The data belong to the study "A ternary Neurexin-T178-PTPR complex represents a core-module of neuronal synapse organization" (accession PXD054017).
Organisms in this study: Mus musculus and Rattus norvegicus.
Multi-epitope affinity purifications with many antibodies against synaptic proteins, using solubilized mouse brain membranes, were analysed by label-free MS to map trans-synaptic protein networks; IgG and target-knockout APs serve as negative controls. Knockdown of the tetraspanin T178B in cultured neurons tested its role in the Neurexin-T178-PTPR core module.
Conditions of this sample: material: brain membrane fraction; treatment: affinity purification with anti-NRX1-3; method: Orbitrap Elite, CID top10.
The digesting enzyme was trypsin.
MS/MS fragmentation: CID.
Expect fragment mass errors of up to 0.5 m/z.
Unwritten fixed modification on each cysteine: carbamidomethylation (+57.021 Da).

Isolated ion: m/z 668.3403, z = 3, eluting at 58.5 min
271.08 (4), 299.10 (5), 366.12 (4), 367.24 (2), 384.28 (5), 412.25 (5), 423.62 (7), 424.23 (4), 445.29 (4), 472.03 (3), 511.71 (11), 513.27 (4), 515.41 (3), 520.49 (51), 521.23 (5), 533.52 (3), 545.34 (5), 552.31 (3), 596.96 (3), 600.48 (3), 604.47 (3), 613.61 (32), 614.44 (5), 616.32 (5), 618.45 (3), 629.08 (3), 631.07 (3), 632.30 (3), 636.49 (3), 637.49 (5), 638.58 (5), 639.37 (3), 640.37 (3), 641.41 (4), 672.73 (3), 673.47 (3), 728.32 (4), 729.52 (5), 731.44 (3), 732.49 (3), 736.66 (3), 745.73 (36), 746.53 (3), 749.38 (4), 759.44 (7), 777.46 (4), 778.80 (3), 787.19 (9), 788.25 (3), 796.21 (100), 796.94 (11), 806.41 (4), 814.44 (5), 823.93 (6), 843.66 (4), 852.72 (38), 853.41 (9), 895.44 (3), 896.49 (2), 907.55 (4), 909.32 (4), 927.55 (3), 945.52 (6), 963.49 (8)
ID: GGALITYTWPPN[Deamidated]DRPSTR
Confidence: high
Intensity explained: 60%
Bond coverage: 7 of 17
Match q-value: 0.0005
Stretches of unproven order: G1-L4, Y7-T8, P10-N12, R14-R18
Labelled peaks:
ion	m/z
y13^2+	796.21
y9^2+	520.49
y14^2+	852.72
y12^2+	745.73
y10^2+	613.61
y9-H2O^2+	511.71
y13-H2O^2+	787.19
b9	963.49
b4	299.10
b5	412.25
y5	616.32
b6	513.27
b8	777.46
y6	731.44